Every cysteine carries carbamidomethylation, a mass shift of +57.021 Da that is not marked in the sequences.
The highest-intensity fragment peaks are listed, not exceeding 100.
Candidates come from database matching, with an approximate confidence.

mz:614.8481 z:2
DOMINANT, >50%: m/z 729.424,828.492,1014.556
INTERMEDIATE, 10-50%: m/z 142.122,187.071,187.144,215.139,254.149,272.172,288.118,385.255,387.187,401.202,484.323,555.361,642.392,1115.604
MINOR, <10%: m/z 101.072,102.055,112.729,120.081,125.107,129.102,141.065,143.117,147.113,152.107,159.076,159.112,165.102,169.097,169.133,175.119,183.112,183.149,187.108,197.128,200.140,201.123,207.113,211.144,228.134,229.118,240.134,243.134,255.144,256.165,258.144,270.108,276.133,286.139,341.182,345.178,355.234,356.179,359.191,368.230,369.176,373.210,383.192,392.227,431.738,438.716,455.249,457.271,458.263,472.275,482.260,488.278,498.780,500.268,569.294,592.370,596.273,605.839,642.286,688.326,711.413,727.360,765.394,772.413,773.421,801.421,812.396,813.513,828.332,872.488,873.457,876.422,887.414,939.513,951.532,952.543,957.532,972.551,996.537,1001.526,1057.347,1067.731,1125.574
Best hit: LTGEVSSAVIPR
Match confidence: 0.99
Other possibilities: none found
PTMs: none | Chemical formula: C53H93N15O18 | Precursor mass error: -0.5 ppm | Bonds covered: 10 of 11 | Observed mass: 1227.682 Da | Residues whose order the peaks leave open: G3-E4
Assignments:
imm E	102.055
int(TG-H2O)	141.065
int(TG)	159.076
int(VS-CO)	159.112
int(VS-H2O)	169.097
y1	175.119
int(IP-CO)	183.149
int(GE)	187.071
int(VS)	187.108
a2	187.144
b2-H2O	197.128
int(EV-CO)	201.123
int(IP)	211.144
b2	215.139
int(EV)	229.118
int(SAV-H2O)	240.134
b3-H2O	254.149
y2-NH3	255.144
int(SAV)	258.144
int(TGE-H2O)	270.108
y2	272.172
int(GEV)	286.139
int(TGE)	288.118
int(VSSA)	345.178
y3-NH3	368.230
a4	373.210
b4-H2O	383.192
y3	385.255
int(TGEV)	387.187
b4	401.202
a5	472.275
b5-H2O	482.260
y4	484.323
y10-H2O++	498.780
b5	500.268
y5	555.361
b6-H2O	569.294
precursor-H2O++	605.839
y6	642.392
y7-H2O	711.413
b8-H2O	727.360
y7	729.424
y8	828.492
b10-H2O	939.513
b10	957.532
y10-H2O	996.537
y10	1014.556
y11	1115.604

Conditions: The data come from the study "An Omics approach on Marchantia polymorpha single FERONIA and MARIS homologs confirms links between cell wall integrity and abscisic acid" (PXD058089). The sample material stems from Marchantia polymorpha. Sample conditions: run type: fraction series; material: thallus with rhizoids; pooled conditions: Tak-1, Tak-2, Mpfer-1, Mpmri-1; extract: strong cation exchange fractionation; fraction: SCX fraction 6. Digestion of the proteins employed trypsin. For these measurements the instrument was Q Exactive Plus and fragmentation was done by HCD.